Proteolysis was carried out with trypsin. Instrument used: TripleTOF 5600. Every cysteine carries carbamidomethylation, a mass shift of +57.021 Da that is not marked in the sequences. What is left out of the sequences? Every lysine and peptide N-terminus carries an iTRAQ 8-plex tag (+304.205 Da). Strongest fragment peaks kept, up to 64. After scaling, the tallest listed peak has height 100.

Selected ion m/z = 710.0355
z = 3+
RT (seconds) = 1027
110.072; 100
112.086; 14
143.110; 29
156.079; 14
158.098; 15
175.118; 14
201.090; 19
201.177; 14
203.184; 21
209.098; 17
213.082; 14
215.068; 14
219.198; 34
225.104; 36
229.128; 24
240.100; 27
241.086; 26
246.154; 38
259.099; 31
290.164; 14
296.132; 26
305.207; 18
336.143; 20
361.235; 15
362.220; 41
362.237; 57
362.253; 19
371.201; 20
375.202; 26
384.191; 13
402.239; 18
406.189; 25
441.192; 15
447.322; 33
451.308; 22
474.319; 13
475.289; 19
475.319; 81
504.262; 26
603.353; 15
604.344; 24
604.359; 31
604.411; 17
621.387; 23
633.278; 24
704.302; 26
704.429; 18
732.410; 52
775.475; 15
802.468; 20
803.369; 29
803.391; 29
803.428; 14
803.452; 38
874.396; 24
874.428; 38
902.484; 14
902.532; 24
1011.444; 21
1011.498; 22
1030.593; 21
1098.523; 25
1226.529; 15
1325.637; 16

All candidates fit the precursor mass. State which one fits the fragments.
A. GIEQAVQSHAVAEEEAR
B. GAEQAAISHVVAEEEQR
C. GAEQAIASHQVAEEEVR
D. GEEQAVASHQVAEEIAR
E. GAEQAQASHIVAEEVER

The answer is A. How many b and y ions match? 16 for A, 2 for B, 2 for C, 3 for D and 2 for E.

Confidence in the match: 99%
Explained peaks:
  110.07 imm H
  112.09 imm R-NH3
  175.12 y_1
  229.13 y_2-NH3
  246.15 y_2
  362.24 b_1
  375.20 y_3
  447.32 a_2
  475.32 b_2
  604.36 b_3
  633.28 y_5
  704.43 a_4
  732.41 b_4
  803.39 y_7
  803.45 b_5
  874.43 y_8
  902.53 b_6
  1011.50 y_9
  1030.59 b_7
  1098.52 y_10
  1325.64 y_12